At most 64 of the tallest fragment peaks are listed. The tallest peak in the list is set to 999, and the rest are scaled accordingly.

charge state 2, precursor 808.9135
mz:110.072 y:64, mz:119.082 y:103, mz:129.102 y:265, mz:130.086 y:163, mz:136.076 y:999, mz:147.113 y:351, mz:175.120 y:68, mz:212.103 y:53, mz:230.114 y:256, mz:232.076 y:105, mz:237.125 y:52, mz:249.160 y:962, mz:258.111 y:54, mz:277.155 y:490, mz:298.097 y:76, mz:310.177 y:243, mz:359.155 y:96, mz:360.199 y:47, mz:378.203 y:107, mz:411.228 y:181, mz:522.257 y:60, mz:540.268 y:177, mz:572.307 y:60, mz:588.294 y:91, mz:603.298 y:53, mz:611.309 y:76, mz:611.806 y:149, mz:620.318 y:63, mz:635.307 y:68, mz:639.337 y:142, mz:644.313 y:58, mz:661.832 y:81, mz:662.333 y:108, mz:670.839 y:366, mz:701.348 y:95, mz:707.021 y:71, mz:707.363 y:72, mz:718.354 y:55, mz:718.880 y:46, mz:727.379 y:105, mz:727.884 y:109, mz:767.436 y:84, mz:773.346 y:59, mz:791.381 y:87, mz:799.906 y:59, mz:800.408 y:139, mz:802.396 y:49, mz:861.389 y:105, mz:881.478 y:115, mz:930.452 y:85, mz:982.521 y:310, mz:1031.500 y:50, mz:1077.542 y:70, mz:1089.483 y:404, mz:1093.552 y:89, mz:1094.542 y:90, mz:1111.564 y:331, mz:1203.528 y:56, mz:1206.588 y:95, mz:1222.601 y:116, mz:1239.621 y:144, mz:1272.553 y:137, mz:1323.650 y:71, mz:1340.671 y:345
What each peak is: 147.113: y1 +K, 310.177: y2 +Y, 411.228: y3 +T, 540.268: y4 +E, 639.337: y5 +V, 767.436: y6 +K, 881.478: y7 +N, 982.521: y8 +T, 1111.564: y9 +E, 1239.621: y10 +Q, 620.318: y10 2+, 1340.671: y11 +T, 670.839: y11 2+, 727.379: y12 2+ +L, 277.155: b2 +YL, 378.203: b3 +T, 635.307: b5 +QE, 1206.588: b10, 129.102: y1-H2O, 130.086: y1-NH3, 522.257: y4-H2O, 1093.552: y9-H2O, 1094.542: y9-NH3, 1222.601: y10-NH3, 611.309: y10-H2O 2+, 611.806: y10-NH3 2+, 1323.650: y11-NH3, 661.832: y11-H2O 2+, 662.333: y11-NH3 2+, 249.160: a2, 799.906: parent-H2O 2+, 800.408: parent-NH3 2+, 212.103: int(TQ-H2O), 230.114: int(TQ), 258.111: int(QE), 359.155: int(TQE), 136.076: imm Y, 727.884: y12 2+ iso1
Peptide call: YLTQETNKVETYK
Match probability: 99%
Modifications: none
Elemental formula: C72H113N17O25
Calculated mass: 1615.8094 Da
Intensity explained: 78%
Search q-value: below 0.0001
Species: Homo sapiens
Measured neutral mass: 1615.812 Da
Order not fixed by the main ion series: none

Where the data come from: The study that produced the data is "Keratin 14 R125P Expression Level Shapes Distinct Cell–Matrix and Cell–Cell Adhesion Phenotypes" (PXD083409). The specimen is from Homo sapiens. Experimental condition: material: integrin adhesion complexes from keratinocytes; time: 72 h culture; extract: DTBP-crosslinked integrin adhesion complex isolation, in-gel trypsin digestion. Proteins were subjected to digestion with trypsin. Spectrometer: Q Exactive HF.